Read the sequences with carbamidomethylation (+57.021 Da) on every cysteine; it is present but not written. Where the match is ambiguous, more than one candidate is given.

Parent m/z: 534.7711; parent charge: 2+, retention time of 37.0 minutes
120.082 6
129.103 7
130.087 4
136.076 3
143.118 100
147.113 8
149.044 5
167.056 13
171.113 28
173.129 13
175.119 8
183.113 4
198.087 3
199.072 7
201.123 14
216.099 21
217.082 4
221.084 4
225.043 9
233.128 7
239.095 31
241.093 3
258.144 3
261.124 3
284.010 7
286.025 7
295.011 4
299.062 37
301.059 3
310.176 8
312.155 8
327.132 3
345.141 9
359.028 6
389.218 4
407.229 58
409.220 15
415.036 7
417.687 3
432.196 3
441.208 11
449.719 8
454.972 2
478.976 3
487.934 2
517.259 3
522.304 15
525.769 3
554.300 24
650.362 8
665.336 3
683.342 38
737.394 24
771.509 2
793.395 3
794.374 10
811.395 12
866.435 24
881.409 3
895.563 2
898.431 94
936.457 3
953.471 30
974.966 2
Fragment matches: y1+ = 147.113; y2+ = 310.176; y3+ = 407.229; y4+ = 554.300; y5+ = 683.342; y6+ = 811.395; y7+ = 898.431; y7++ = 449.719; b2+ = 171.113; b3+ = 258.144; y1-H2O+ = 129.103; y1-NH3+ = 130.087; y3-H2O+ = 389.218; y5-H2O+ = 665.336; y6-H2O+ = 793.395; y6-NH3+ = 794.374; y7-NH3+ = 881.409; y7-NH3++ = 441.208; a2+ = 143.118; precursor-H2O++ = 525.769; int IS-CO = 173.129; int IS-H2O = 183.113; int SQ-H2O = 198.087; int IS = 201.123; int SQ = 216.099; int PY-CO = 233.128; int PY = 261.124; int SQE-H2O = 327.132; int SQE = 345.141; imm. F = 120.082; imm. Y = 136.076
Ranked matches:
  GISQEFPYK - near certain, 99%
Matched intensity: 63%
Bond coverage: 7 of 8
Species: Homo sapiens
Observed mass: 1067.528 Da

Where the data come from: Sample species: Homo sapiens. The spectra were recorded with HCD fragmentation.